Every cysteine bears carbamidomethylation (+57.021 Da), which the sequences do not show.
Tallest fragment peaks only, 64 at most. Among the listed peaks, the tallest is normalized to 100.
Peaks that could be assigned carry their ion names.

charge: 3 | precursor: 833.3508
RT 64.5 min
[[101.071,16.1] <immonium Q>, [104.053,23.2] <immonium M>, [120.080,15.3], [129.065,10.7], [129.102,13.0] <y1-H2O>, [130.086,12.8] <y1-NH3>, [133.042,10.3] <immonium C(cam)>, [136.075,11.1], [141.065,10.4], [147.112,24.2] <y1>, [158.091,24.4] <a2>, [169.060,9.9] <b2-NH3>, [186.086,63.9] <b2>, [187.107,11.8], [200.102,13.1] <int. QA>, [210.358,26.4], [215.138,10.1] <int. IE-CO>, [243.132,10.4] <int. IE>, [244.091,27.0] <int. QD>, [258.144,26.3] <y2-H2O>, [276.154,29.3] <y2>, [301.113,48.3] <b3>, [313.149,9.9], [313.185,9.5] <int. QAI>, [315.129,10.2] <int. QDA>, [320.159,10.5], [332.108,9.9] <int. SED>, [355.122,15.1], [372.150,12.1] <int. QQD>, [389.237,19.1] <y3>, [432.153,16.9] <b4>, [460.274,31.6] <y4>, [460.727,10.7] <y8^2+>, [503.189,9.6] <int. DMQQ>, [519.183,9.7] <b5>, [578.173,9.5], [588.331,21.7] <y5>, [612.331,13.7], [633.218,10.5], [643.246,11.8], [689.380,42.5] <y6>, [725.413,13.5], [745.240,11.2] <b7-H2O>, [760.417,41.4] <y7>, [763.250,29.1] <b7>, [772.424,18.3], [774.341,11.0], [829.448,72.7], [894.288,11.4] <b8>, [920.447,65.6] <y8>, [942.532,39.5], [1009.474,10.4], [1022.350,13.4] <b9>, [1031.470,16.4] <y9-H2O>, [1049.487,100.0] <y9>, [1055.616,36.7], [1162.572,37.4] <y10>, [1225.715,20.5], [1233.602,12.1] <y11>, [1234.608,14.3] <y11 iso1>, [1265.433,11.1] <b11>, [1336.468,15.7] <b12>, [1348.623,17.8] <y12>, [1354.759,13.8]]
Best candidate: NADMSEDMQQDAIECATQAIEK
Assignment confidence: 99%
Formula: C98H160N28O42S3
Calculated mass: 2497.0407 Da
Matched intensity: 70%
Bond coverage: 19 of 21
Protein: Dynein light chain (LOC116287878, A0A6P8H226)
Measured neutral mass: 2497.031 Da
Stretches of unproven order: N1-A2, E6-D7

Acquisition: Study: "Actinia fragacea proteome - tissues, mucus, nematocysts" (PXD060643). The sample was sourced from Actinia fragacea. The sample: extract: SDT buffer protein extract, trypsin digest. The protein sample was treated with trypsin for digestion. Instrument: Q Exactive HF (fragmentation by HCD).